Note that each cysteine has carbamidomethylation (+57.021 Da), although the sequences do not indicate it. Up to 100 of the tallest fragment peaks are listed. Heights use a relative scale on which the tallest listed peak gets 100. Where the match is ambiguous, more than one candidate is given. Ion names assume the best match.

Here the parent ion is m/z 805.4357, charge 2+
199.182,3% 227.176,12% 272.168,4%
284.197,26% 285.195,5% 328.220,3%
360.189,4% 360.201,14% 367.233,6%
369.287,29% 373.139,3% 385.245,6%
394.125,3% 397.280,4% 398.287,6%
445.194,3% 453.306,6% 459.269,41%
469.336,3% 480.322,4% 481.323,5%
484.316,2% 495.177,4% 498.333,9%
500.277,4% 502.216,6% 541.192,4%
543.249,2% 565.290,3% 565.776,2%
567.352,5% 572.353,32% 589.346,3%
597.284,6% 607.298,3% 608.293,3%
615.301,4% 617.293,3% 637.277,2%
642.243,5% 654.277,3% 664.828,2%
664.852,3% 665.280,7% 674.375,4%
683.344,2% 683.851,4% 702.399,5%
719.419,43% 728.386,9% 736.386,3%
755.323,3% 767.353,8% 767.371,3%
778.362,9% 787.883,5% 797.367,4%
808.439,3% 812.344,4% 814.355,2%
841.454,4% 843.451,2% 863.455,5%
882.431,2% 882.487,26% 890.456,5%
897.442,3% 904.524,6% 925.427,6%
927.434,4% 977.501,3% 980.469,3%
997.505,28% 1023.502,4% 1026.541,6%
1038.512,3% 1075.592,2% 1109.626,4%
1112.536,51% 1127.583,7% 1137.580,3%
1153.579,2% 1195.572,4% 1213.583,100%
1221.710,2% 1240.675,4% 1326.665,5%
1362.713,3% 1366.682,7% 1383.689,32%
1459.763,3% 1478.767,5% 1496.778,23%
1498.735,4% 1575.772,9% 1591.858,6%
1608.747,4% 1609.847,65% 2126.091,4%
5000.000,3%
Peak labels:
y3 +QGR: 360.201
y4 +V: 459.269
y5 +I: 572.353
y6 +F: 719.419
y7 +Y: 882.487
y8 +D: 997.505
y9 +D: 1112.536
y10 +T: 1213.583
y10^2+: 607.298
y11 +I: 1326.665
y12 +G: 1383.689
y13 +L: 1496.778
b2 +IL: 227.176
b3 +G: 284.197
b4 +I: 397.280
b5 +T: 498.333
b7 +DD: 728.386
b9 +YF: 1038.512
y6-NH3: 702.399
y8-NH3: 980.469
y10-H2O: 1195.572
y12-NH3: 1366.682
y12-H2O^2+: 683.344
y13-H2O: 1478.767
b5-H2O: 480.322
a2: 199.182
a4: 369.287
LGIT internal: 385.245
DDY internal: 394.125
ITDD internal: 445.194
DDYF internal: 541.192
y12-H2O^2+ M+1: 683.851
Top candidate: ILGITDDYFIVQGR [almost certain]
Mods: none
Elemental formula: C74H116N18O22
Monoisotopic mass: 1608.8512 Da
Precursor error: +3.5 ppm
Share of listed intensity explained: 62%
Bond coverage: 11 of 13
Order not shown by the fragments: Q12-R14

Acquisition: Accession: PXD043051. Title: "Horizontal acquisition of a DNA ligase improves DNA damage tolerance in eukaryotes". The origin of the sample is Adineta vaga. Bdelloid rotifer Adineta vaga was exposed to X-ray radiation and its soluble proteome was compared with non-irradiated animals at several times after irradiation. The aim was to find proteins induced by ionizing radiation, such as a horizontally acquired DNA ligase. Conditions of this sample: material: whole animal soluble protein extract. Enzyme: trypsin. MS instrument: timsTOF Pro.